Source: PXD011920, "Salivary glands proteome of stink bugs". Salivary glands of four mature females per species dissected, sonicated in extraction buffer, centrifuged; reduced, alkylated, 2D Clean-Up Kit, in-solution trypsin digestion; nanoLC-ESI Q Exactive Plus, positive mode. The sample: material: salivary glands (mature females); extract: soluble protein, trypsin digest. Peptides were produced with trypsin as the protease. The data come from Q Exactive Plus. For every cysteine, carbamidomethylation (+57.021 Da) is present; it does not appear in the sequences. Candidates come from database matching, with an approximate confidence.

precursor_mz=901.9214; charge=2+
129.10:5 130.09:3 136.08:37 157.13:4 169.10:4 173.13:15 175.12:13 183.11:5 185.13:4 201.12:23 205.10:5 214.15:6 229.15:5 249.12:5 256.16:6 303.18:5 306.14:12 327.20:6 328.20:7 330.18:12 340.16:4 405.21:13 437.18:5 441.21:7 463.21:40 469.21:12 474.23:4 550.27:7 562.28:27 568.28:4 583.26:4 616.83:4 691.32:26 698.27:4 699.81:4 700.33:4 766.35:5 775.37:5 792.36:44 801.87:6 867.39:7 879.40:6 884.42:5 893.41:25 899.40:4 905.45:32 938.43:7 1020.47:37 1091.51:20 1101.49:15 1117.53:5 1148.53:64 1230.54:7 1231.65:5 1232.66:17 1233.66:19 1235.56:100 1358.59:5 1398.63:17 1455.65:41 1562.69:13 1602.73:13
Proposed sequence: VTFGYSGADLTEVCQR
Confidence in the match: confident, 99%
Chemical formula: C77H119N21O27S
Calculated mass: 1801.8305 Da
Mass error: -1.2 ppm
Bond coverage: 14 of 15
Residues whose order the peaks leave open: V1-T2
Peak labels: 1235.56 y11 | 1148.53 y10 | 792.36 y6 | 1455.65 y13 | 463.21 y3 | 1020.47 y8 | 136.08 Y immonium | 905.45 y7 | 562.28 y4 | 691.32 y5 | 893.41 parent-17^2 | 201.12 b2 | 1091.51 y9 | 1398.63 y12 | 173.13 a2 | 1602.73 y14 | 175.12 y1 | 405.21 b4 | 330.18 b3-18 | 306.14 internal-TFG | 469.21 internal-TFGY | 550.27 b5-18 | 801.87 y14^2 | 183.11 b2-18 | 303.18 y2 | 249.12 internal-TF | 205.10 internal-FG | 568.28 b5 | 699.81 y12^2